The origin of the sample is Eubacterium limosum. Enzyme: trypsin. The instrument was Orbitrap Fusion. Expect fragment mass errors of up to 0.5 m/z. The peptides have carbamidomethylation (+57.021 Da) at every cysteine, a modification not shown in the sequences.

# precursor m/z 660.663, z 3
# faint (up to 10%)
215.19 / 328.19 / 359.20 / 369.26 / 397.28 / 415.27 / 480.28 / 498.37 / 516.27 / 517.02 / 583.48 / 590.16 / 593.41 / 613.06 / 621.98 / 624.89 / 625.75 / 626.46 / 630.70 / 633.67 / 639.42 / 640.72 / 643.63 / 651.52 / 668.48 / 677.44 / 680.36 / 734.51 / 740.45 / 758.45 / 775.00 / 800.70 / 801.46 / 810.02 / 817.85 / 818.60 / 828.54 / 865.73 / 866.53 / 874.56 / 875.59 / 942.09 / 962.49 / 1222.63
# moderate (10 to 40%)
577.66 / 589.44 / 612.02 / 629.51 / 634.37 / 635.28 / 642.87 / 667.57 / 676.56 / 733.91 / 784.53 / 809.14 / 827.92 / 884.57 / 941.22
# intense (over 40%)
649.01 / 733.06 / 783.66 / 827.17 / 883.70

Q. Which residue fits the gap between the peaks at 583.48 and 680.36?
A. The spacing of 96.88 matches proline (P), whose residue mass is 97.05.

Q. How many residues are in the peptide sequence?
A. The peptide is 18 residues long.

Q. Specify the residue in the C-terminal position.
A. Lysine, written K.

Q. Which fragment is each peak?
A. b2 (215.19), b3 (328.19), y3 (359.20), b4-H2O (397.28), b4 (415.27), b5 (516.27), y5 (583.48), y16^3+ (589.44), y11^2+ (612.02), b6 (629.51), b6 13C (630.70), y12-H2O^2+ (667.57), y12^2+ (676.56), y6 (680.36), y13^2+ (733.06), b7-H2O (740.45), b7 (758.45), y14^2+ (783.66), y15^2+ (827.17), y16^2+ (883.70), y17^2+ (941.22), y11 (1222.63)

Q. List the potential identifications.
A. VDLSTLEPLTACPHSPDK, almost certain, 99%

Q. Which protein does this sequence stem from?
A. Aconitate hydratase (PTZ04_21060, A0ABT5UUX0), residues 260 to 277 (not unique: other genes encoding it, 2).